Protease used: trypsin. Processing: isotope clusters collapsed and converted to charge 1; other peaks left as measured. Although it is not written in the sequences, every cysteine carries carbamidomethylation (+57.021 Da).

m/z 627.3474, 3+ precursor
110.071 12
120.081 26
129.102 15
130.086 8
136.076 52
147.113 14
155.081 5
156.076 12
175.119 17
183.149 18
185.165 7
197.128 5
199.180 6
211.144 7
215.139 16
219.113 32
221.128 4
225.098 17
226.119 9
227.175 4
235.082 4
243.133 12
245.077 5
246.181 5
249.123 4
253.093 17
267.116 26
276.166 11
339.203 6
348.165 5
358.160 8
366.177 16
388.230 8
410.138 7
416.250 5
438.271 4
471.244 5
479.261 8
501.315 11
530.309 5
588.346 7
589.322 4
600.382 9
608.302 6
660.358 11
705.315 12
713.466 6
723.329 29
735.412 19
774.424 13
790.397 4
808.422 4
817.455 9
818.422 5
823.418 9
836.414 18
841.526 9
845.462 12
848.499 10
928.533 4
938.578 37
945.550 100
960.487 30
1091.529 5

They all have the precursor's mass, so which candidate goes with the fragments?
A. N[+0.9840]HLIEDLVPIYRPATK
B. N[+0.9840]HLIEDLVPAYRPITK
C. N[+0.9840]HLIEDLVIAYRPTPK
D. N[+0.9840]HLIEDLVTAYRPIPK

A, that is, N[+0.9840]HLIEDLVPIYRPATK.

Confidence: high, 99%
Annotation: 110.071: immonium H, 129.102: y1-H2O, 130.086: y1-NH3, 136.076: immonium Y, 147.113: y1, 183.149: int PI-CO, 197.128: int VP, 199.180: int LI-CO, 211.144: int PI, 215.139: int IE-CO, 225.098: a2, 227.175: int LI, 235.082: b2-H2O, 243.133: int IE, 245.077: int ED, 253.093: b2, 348.165: b3-H2O, 358.160: int IED, 366.177: b3, 416.250: y4, 471.244: int LIED, 479.261: b4, 530.309: int PIYR, 608.302: b5, 705.315: b6-H2O, 723.329: b6, 735.412: y6, 808.422: b14-NH3^2, 836.414: b7, 848.499: y7, 945.550: y8